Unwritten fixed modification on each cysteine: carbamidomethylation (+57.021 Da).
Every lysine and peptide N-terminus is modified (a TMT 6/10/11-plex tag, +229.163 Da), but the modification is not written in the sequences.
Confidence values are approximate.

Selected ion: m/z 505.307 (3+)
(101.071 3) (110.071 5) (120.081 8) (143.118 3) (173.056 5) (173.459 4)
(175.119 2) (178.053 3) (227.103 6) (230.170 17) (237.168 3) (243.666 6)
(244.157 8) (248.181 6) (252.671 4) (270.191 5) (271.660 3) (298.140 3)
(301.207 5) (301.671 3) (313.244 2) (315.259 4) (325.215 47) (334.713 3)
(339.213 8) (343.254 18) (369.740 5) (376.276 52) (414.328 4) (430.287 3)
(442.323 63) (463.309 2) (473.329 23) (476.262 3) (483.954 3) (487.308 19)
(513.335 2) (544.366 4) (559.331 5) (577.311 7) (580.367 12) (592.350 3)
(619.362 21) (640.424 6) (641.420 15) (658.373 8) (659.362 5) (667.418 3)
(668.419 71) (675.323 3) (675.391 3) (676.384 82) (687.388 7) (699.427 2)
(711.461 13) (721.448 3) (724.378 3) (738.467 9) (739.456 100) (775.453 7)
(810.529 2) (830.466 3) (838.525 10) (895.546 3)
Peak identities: 376.276 -> y1 +K, 252.671 -> y2²⁺ +Q, 619.362 -> y3 +D, 676.384 -> y4 +G, 775.453 -> y5 +V, 343.254 -> b1 +L, 442.323 -> b2 +V, 668.419 -> b4 +PE, 739.456 -> b5 +A, 838.525 -> b6 +V, 895.546 -> b7 +G, 487.308 -> y2-NH3, 244.157 -> y2-NH3²⁺, 301.671 -> y3-NH3²⁺, 658.373 -> y4-H2O, 659.362 -> y4-NH3, 721.448 -> b5-H2O, 315.259 -> a1, 414.328 -> a2, 640.424 -> a4, 711.461 -> a5, 810.529 -> a6, 173.056 -> int GD, 227.103 -> int PE, 298.140 -> int PEA, 101.071 -> Q immonium, 230.170 -> whole tag
Best hit: LVPEAVGDQK
Est. probability: 0.99
PTMs: only the fixed ones | Formula: C62[13C]8H118N14[15N]2O20 | Theoretical neutral mass: 1512.8917 Da | Share of listed intensity explained: 70% | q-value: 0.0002 | Protein match: Cysteine--tRNA ligase, cytoplasmic (CARS1, P49589) | Observed mass: 1512.899 Da | Residues the ladder does not order: P3-E4

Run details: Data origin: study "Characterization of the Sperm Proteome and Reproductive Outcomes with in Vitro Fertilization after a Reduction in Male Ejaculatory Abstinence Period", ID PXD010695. organism=Homo sapiens. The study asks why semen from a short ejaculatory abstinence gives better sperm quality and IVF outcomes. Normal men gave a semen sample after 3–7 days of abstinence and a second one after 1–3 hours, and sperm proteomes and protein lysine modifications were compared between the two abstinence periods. The proteins had been digested by trypsin. Acquisition: HCD on Orbitrap Fusion.